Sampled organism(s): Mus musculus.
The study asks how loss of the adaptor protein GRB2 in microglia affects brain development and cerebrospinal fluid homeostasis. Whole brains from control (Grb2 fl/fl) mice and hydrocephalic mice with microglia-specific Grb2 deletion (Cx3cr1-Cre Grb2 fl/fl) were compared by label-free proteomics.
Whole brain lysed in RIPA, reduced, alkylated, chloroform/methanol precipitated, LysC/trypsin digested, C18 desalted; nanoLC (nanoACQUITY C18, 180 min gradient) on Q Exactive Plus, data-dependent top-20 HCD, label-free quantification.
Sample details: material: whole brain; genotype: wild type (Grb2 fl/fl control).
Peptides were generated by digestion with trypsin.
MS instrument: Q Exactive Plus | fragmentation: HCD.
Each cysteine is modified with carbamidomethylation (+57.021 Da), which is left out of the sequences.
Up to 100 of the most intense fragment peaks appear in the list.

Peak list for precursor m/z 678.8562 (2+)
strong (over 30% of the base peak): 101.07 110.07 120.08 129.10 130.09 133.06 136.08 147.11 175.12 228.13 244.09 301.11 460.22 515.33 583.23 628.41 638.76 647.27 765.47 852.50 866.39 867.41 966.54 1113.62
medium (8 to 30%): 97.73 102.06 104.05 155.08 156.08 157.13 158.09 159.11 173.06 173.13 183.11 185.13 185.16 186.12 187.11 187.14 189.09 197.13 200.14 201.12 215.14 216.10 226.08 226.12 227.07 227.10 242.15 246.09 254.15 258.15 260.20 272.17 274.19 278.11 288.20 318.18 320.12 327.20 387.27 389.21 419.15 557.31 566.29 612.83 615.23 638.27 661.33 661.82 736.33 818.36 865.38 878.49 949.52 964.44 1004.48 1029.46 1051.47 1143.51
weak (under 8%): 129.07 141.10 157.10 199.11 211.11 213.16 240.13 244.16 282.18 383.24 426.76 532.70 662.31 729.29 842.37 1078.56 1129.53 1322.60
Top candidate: DQFNSHIQLVR
Confidence: 99%
Modified residues: none
Mass error: +2.4 ppm
Intensity explained: 34%
Taxon: Mus musculus
Neutral mass: 1355.698 Da
Residues whose order the peaks leave open: D1-Q2
Interpreted peaks: 101.07 = imm Q | 110.07 = imm H | 120.08 = imm F | 158.09 = y1-NH3 | 175.12 = y1 | 216.10 = a2 | 226.08 = b2-H2O | 227.07 = b2-NH3 | 244.09 = b2 | 274.19 = y2 | 383.24 = y6++ | 387.27 = y3 | 426.76 = y7++ | 515.33 = y4 | 557.31 = y9++ | 612.83 = y10-NH3++ | 628.41 = y5 | 729.29 = b6 | 765.47 = y6 | 852.50 = y7 | 949.52 = y8-NH3 | 966.54 = y8 | 1113.62 = y9